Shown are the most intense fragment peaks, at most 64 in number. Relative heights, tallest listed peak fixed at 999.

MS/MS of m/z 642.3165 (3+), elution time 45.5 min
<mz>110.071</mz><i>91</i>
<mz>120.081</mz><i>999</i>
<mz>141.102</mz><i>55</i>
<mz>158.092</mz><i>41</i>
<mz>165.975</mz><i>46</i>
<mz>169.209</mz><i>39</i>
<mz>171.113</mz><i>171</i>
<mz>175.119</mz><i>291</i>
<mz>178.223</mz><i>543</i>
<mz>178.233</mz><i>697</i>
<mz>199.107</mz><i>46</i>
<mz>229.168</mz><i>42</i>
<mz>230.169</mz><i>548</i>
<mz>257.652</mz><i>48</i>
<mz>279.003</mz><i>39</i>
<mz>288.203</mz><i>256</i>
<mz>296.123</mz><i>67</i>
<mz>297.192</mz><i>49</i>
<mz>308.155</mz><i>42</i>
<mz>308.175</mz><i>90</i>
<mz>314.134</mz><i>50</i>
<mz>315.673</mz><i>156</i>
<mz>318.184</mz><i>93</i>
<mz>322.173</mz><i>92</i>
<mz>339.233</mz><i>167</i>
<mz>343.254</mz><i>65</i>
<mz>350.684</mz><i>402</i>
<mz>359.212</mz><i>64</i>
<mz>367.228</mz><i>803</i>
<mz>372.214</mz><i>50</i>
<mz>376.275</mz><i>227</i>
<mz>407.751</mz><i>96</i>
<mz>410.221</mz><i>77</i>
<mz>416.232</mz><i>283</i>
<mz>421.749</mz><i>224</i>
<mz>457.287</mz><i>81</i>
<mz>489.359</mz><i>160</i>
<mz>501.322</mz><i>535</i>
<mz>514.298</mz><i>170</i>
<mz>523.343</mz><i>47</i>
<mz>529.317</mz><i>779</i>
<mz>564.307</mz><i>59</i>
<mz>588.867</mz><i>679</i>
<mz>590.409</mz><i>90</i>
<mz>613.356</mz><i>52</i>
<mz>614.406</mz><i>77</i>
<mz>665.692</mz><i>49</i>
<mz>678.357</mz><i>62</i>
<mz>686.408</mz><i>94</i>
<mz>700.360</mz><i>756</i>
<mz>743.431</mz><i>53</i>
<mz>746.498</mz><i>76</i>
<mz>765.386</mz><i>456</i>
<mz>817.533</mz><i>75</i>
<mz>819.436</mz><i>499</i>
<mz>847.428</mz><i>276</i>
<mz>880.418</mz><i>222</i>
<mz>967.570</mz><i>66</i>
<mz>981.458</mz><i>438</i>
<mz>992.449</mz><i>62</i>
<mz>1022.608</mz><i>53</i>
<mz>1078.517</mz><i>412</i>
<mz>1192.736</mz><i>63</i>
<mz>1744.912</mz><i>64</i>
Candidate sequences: {"(+229.16)-HFEGFPTDSNFELR": "99%"}
Mods: a TMT 6/10/11-plex tag on the N-terminus
Elemental formula: C85[13C]4H126N21[15N]O26
Calculated mass: 1923.9318 Da
Mass error: -2.2 ppm
Explained intensity: 55%
Backbone bonds with an ion: 12 of 13
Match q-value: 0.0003
Protein's organism: Rattus norvegicus
Identified fragments: imm(F) = 120.081 | b1 = 367.228 | b4 = 700.360 | tag ion = 230.169 | a5 = 819.436 | y6 = 765.386 | y8 = 981.458 | y9 = 1078.517 | b4++ = 350.684 | y1 = 175.119 | b5 = 847.428 | y2 = 288.203 | y7 = 880.418 | int(PT-CO) = 171.113 | b2 = 514.298 | a1 = 339.233 | b3++ = 322.173 | imm(H) = 110.071 | int(PTD-H2O) = 296.123 | y5 = 678.357 | y4 = 564.307 | int(PTD) = 314.134 | b2++ = 257.652 | int(PT) = 199.107 | y1-NH3 = 158.092

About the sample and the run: Derived from Rattus norvegicus. The digesting enzyme was trypsin. Instrument: Q Exactive; fragmentation: HCD.